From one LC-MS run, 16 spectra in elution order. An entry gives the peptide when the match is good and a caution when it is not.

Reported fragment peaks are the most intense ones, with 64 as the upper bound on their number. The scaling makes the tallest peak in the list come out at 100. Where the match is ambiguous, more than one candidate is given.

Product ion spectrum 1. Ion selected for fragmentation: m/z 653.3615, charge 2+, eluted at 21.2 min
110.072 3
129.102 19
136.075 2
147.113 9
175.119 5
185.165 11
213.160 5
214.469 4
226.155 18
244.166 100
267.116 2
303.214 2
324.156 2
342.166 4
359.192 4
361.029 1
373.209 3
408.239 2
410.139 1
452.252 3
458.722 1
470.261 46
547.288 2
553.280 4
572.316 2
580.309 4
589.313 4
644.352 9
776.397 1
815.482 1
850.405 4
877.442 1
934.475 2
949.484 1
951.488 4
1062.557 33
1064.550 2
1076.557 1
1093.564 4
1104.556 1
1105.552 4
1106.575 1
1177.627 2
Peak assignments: y1 at 147.113, y2 at 244.166, y7 at 815.482, y7^2+ at 408.239, y9 at 1093.564, y9^2+ at 547.288, b2 at 213.160, b6 at 776.397, b7 at 877.442, b9 at 1062.557, b10^2+ at 580.309, y1-H2O at 129.102, y2-H2O at 226.155, a2 at 185.165, precursor-H2O^2+ at 644.352, Imm-Y at 136.075
Shortlist:
* LVYDRETGKPK [99%]

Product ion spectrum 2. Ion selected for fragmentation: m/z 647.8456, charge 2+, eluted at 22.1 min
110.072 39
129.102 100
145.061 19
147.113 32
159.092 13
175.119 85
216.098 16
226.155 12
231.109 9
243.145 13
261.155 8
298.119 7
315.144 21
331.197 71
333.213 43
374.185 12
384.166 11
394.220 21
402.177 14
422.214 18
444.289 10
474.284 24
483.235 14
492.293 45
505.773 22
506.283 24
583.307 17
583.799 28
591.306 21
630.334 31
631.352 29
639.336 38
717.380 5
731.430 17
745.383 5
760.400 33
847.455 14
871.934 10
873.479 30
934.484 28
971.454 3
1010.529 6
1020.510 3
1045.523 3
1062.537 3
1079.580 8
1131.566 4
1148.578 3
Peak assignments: y1 at 147.113, y2 at 261.155, y5 at 631.352, y6 at 760.400, y7 at 873.479, y8 at 1010.529, y8^2+ at 505.773, y10^2+ at 591.306, b4 at 422.214, b10 at 1148.578, y1-H2O at 129.102, y2-H2O at 243.145, a4 at 394.220, precursor-NH3^2+ at 639.336, Imm-H at 110.072
Shortlist:
* LGNHLEDRVNK [99%]

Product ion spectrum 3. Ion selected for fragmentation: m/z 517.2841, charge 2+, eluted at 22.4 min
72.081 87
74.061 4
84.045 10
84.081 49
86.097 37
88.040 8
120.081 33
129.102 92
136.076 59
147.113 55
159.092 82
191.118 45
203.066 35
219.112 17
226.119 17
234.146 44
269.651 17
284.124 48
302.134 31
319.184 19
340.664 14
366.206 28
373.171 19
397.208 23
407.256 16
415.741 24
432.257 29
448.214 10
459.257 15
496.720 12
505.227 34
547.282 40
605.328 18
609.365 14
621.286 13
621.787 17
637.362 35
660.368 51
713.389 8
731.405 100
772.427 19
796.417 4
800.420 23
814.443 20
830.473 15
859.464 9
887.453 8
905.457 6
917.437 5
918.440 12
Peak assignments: y1 at 147.113, y2 at 234.146, y3 at 397.208, b3 at 407.256, b4^2+ at 269.651, b5 at 637.362, b5^2+ at 319.184, b6 at 800.420, b7 at 887.453, y1-H2O at 129.102, y7-H2O at 859.464, a5 at 609.365, a6 at 772.427, Imm-V at 72.081, Imm-K-NH3 at 84.081, Imm-L/I at 86.097, Imm-Y at 136.076
Shortlist:
* RIHMVYSK [95%]

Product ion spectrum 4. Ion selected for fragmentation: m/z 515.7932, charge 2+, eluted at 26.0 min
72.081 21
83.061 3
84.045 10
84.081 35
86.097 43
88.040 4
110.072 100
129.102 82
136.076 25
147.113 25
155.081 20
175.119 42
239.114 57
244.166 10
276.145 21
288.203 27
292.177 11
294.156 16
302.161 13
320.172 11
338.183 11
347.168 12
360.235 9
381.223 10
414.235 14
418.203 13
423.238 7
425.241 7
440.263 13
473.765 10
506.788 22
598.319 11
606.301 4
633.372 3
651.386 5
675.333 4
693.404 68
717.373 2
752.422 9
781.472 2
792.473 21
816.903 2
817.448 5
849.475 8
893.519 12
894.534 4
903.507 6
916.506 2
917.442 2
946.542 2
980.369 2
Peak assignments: y1 at 175.119, y4 at 440.263, y7 at 693.404, y8 at 792.473, y9 at 893.519, b2 at 239.114, b3 at 338.183, y4-NH3 at 423.238, b3-H2O at 320.172, precursor-H2O^2+ at 506.788, int(PG) at 155.081, Imm-V at 72.081, Imm-H at 110.072
Shortlist:
* HTVPGVPPAR [99%]

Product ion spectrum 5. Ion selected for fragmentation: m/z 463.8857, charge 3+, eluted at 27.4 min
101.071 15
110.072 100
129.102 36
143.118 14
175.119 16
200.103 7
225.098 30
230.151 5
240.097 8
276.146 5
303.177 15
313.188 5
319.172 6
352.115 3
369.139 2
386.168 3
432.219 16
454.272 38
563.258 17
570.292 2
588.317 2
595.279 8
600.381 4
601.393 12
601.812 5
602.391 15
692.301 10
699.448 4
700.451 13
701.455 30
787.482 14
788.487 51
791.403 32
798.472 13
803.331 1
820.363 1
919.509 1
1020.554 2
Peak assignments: y1 at 175.119, y2 at 303.177, y3 at 432.219, y4 at 563.258, y5 at 692.301, y6 at 820.363, b3 at 313.188, b5 at 570.292, y6-NH3 at 803.331, Imm-Q at 101.071
Shortlist:
* ALQQEQEMEQR [90%]

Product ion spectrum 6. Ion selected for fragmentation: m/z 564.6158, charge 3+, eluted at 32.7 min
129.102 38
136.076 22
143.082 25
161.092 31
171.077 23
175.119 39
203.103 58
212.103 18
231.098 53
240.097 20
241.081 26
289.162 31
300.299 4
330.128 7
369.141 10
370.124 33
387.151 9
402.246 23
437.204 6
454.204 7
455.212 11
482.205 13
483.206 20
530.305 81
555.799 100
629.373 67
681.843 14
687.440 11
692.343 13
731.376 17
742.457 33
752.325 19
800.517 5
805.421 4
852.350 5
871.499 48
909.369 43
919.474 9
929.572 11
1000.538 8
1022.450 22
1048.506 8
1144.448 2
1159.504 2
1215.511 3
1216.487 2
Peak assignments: y6 at 692.343, y7 at 805.421, y8 at 919.474, y9 at 1048.506, y12^2+ at 681.843, y13^2+ at 731.376, b2 at 231.098, y1-H2O at 129.102, a2 at 203.103
Shortlist:
* TEVADKENIESTVEK [90%]
Further peaks fit a co-eluting peptide: QEELVQQVR [z=2] - y1 at 175.119, b3 at 387.151, y3 at 402.246, y4 at 530.305, y5 at 629.373, y6 at 742.457, y7 at 871.499, y8 at 1000.538

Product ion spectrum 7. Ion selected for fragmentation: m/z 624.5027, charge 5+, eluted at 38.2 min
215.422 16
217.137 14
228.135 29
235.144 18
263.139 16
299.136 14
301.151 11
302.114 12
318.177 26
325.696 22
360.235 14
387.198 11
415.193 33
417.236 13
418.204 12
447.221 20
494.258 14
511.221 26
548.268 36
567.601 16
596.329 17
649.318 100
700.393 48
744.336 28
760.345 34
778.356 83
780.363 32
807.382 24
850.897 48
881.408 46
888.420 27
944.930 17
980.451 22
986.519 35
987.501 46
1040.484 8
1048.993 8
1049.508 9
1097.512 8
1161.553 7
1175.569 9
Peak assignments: y3 at 318.177, y4 at 447.221, y5 at 548.268, y6 at 649.318, y7 at 778.356, b2 at 228.135, y3-NH3 at 301.151, y7-H2O at 760.345, int(NSVN) at 415.193
Shortlist:
* LNSVNNRAELYQHLKEENGMETTENGK [60%]

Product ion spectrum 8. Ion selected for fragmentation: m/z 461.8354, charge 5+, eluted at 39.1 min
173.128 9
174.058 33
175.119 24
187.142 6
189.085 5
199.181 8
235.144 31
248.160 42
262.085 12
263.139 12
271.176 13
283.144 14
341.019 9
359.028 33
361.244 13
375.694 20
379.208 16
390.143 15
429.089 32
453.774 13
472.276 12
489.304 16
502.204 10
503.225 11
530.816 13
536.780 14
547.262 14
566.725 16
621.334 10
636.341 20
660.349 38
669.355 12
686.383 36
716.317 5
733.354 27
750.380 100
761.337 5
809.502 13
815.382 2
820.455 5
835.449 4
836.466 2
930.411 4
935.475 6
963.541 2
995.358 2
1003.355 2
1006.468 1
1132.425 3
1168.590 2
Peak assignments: y1 at 175.119, y7 at 809.502, y8^2+ at 453.774, y10^2+ at 530.816, b8^2+ at 502.204, b9^2+ at 566.725
Shortlist:
* HWNHPDSEELPGPPIAKPQR [90%]

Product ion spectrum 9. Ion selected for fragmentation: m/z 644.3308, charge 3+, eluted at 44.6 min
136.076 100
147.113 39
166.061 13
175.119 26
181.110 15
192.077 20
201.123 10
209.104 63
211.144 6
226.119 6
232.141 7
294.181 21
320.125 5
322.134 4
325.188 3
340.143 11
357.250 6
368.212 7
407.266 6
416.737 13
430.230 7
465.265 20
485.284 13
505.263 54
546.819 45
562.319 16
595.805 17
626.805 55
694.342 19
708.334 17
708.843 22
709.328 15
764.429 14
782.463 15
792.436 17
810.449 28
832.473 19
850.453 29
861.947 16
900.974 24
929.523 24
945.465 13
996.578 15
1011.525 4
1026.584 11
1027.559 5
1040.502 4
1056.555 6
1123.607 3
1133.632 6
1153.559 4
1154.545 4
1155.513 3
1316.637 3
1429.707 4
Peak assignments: y1 at 147.113, y2 at 294.181, y3 at 407.266, y8 at 996.578, y9 at 1133.632, y14^2+ at 861.947, b2 at 209.104, b3 at 340.143, b3-H2O at 322.134, a2 at 181.110, Imm-Y at 136.076
Shortlist:
* AHMESNKHLEALYLFK [90%]

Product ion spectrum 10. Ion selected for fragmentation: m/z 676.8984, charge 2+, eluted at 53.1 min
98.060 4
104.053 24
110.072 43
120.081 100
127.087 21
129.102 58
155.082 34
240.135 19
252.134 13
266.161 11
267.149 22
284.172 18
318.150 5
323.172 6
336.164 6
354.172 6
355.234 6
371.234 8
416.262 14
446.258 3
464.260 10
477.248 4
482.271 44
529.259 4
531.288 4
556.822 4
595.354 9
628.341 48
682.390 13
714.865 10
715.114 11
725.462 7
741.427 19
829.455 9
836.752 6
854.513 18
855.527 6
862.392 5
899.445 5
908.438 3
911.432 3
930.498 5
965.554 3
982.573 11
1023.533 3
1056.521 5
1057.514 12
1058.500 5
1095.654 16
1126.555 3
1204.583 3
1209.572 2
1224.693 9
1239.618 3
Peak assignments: y3 at 416.262, y4 at 531.288, y5 at 628.341, y6 at 741.427, y7 at 854.513, y8 at 982.573, y9 at 1095.654, y10 at 1224.693, b3 at 371.234, b6 at 725.462, y8-NH3 at 965.554, b2-H2O at 240.135, b5-NH3 at 595.354, int(LQL) at 355.234
Shortlist:
* KELQLIPDQLR [99%]

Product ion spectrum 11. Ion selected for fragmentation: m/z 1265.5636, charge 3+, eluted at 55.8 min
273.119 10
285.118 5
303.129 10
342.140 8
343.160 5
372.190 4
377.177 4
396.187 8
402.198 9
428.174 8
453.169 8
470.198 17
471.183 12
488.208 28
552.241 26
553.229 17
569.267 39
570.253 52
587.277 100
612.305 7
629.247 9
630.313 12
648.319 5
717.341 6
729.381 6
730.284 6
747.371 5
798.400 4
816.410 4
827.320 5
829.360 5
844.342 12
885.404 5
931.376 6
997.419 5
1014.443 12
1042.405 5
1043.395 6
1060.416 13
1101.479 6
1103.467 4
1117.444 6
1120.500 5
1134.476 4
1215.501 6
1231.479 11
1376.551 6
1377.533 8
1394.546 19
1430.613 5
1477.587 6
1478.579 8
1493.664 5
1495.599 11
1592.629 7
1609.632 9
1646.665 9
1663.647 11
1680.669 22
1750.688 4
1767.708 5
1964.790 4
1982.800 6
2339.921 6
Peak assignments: b3 at 273.119, b5 at 488.208, b6 at 587.277, b9 at 885.404, b10 at 1014.443, b11 at 1101.479, b14 at 1430.613, b4-H2O at 342.140, b5-H2O at 470.198, b5-NH3 at 471.183, b6-H2O at 569.267, b6-NH3 at 570.253, b10-NH3 at 997.419, int(SSQ-H2O) at 285.118, int(SSQ) at 303.129, int(SSQV) at 402.198, int(PSNE) at 428.174, int(PSNESN) at 629.247
Shortlist:
* ANSSQVPSNESNTNSEGNYTNASTNSTSVTSSTATVVS [60%]

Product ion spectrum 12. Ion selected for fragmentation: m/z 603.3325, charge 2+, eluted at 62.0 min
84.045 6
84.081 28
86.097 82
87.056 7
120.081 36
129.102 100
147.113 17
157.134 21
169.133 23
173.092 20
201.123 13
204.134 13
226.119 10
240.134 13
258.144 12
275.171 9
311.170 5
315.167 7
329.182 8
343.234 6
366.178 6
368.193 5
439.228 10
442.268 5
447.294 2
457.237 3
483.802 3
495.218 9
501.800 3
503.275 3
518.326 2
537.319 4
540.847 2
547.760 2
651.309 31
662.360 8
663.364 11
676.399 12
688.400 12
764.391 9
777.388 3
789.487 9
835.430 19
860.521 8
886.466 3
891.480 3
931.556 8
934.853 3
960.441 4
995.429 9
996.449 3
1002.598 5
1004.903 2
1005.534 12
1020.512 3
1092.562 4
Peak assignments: y3 at 439.228, y5 at 651.309, y6 at 764.391, y7 at 835.430, y9 at 1005.534, y9^2+ at 503.275, y10 at 1092.562, b2 at 201.123, b3 at 258.144, b5 at 442.268, b3-H2O at 240.134, int(SGLA) at 329.182, Imm-L/I at 86.097
Shortlist:
* LSGLALPDYTR [99%]

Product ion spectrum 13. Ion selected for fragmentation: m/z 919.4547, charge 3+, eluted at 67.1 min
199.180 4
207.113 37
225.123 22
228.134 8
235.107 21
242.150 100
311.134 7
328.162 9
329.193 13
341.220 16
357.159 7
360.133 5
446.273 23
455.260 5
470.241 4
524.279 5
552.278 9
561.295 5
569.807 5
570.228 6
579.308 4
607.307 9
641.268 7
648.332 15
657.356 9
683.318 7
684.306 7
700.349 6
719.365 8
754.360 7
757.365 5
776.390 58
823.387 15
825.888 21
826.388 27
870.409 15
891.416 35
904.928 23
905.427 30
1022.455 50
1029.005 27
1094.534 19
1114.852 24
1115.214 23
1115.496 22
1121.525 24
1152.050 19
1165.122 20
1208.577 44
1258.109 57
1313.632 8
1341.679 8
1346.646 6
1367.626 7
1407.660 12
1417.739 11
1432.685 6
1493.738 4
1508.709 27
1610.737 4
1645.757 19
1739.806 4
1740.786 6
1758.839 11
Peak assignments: y4 at 446.273, y5 at 561.295, y6 at 648.332, y7 at 719.365, y8 at 776.390, y9 at 891.416, y10 at 1022.455, y11 at 1121.525, y14 at 1407.660, y15 at 1508.709, y16 at 1645.757, y16^2+ at 823.387, y17 at 1758.839, y20^2+ at 1029.005, y21^2+ at 1094.534, y23^2+ at 1208.577, y24^2+ at 1258.109, b2 at 242.150, b3 at 341.220, b4 at 455.260, b6 at 700.349, y25-NH3^2+ at 1313.632, b2-NH3 at 225.123, b5-NH3 at 552.278, b6-NH3 at 683.318, b7-NH3 at 754.360, int(QV) at 228.134, int(VNN) at 328.162, int(NNM) at 360.133
Shortlist:
* IQVNNMAQVLHTQSAVMDGASDSALR [99%]

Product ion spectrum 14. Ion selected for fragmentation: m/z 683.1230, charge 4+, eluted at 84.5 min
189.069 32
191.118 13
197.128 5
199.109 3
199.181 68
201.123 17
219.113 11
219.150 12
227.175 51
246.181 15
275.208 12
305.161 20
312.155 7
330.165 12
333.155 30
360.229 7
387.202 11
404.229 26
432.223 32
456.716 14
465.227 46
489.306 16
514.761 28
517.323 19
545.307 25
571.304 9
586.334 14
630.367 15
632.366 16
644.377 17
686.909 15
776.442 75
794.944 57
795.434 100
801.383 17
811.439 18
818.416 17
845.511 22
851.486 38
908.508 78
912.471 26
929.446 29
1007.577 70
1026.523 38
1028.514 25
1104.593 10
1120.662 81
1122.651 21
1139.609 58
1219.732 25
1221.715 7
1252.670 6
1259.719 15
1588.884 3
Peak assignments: y2 at 246.181, y5 at 489.306, y8 at 845.511, y12 at 1259.719, y12^2+ at 630.367, y13^2+ at 686.909, y15 at 1588.884, y15^2+ at 794.944, y16^2+ at 851.486, b7 at 801.383, b8 at 929.446, b8^2+ at 465.227, b9 at 1028.514, b9^2+ at 514.761, b10^2+ at 571.304, b8-NH3^2+ at 456.716, int(LTD-H2O) at 312.155, int(LTD) at 330.165
Shortlist:
* KTAHSFEQVLTDITEAIKLDSGVVK [90%]

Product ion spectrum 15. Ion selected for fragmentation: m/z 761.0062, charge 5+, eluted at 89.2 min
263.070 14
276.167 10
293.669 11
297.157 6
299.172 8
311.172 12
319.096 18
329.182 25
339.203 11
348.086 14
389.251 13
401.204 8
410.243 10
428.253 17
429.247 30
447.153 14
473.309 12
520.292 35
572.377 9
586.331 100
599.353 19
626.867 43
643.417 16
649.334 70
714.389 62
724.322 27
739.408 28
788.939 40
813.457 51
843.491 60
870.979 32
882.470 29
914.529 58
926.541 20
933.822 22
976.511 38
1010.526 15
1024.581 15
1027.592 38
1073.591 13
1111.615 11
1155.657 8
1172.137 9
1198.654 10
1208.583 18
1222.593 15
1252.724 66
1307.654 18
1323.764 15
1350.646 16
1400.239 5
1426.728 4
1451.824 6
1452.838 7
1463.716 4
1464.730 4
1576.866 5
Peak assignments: y2 at 276.167, y3 at 389.251, y4 at 520.292, y5 at 649.334, b8 at 882.470, b14^2+ at 739.408, b15 at 1576.866, b15^2+ at 788.939, b22^2+ at 1172.137, y7-H2O^2+ at 429.247, int(QPA) at 297.157
Shortlist:
* GPLTIREDPDKGVVVPGLSFHQPASAEQLLEMLTR [60%]
Further peaks fit a co-eluting peptide: NTLVTEAVQAPQLAAEAVNVIK [z=3] - b3 at 329.182, b4 at 428.253, y4 at 473.309, y5 at 572.377, y6 at 643.417, y8 at 843.491, y9 at 914.529, y12 at 1252.724, y13 at 1323.764, y14 at 1451.824

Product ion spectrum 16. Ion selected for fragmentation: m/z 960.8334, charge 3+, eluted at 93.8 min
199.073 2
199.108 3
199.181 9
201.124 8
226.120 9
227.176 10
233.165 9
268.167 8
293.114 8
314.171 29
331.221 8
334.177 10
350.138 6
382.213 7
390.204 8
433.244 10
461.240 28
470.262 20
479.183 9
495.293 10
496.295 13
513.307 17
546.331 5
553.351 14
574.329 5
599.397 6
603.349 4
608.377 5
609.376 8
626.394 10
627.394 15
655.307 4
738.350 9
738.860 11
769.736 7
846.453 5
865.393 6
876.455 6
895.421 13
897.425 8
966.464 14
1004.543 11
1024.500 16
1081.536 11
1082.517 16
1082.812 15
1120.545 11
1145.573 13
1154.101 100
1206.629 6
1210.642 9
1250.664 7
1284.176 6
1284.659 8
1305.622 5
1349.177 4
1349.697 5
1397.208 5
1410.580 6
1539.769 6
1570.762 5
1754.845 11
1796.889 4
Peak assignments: y5 at 553.351, y17^2+ at 1004.543, y20^2+ at 1154.101, y21^2+ at 1210.642, y22^2+ at 1284.176, b3 at 314.171, b4 at 461.240, b5 at 574.329, y20-NH3^2+ at 1145.573, b16-H2O at 1796.889, a4 at 433.244, a5 at 546.331, int(LEF) at 390.204, int(PSDQQV) at 655.307
Shortlist:
* ALEFIPSDQQVINEMVRELDGHVLK [90%]

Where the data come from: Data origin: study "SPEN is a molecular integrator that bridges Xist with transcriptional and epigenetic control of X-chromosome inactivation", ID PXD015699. Species: Mus musculus. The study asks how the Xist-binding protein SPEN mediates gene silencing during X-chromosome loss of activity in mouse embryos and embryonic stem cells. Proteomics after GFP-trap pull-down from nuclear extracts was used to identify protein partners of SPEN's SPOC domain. Sample details: material: nuclear extract; extract: GFP-trap immunoprecipitate. The protein sample was treated with trypsin for digestion. Measured on Q Exactive HF-X (HCD).